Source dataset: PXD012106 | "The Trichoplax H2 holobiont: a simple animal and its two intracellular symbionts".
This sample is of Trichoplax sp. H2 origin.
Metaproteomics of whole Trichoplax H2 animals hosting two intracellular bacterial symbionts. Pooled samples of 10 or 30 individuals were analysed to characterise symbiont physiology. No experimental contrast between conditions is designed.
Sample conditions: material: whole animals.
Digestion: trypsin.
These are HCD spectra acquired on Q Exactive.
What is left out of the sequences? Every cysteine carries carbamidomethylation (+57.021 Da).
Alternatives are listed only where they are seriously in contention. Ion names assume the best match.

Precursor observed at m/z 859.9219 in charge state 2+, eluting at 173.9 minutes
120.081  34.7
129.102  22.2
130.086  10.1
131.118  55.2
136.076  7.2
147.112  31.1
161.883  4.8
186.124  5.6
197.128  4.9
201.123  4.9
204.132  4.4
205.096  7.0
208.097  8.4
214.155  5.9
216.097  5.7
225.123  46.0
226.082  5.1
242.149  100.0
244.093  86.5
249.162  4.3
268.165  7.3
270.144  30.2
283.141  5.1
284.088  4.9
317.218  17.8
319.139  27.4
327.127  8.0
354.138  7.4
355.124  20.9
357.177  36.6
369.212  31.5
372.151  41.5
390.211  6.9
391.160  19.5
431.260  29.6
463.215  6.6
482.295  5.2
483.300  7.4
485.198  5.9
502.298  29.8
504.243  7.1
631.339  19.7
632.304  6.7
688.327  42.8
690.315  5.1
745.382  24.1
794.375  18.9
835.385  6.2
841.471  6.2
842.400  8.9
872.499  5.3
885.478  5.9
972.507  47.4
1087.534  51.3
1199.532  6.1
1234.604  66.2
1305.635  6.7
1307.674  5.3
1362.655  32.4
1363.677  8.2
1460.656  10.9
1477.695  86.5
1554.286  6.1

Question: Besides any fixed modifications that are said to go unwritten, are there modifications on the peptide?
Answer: No, none.

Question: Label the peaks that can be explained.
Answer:
mz,ion
242.149,b2
244.093,internal QD
1477.695,y14
1234.604,y11
1087.534,y10
972.507,y9
225.123,b2-NH3
372.151,internal QDGA
357.177,b3
120.081,immonium F
1362.655,y13
147.112,y1
502.298,y5
431.260,y4
745.382,y7
129.102,y1-H2O
631.339,y6
391.160,internal DGAF
794.375,y15-H2O 2+
317.218,y3
1460.656,y14-NH3
130.086,y1-NH3
842.400,b8-H2O
632.304,b6
1305.635,y12
1199.532,b11-H2O
214.155,a2
216.097,internal QD-CO

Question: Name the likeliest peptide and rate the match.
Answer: IQDGAFDINNEANGIK
Posterior probability: 99%

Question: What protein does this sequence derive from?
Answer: Ras-related protein Rab-2A (TRIADDRAFT_30079, B3S6V0, Trichoplax adhaerens), residues 171 to 186.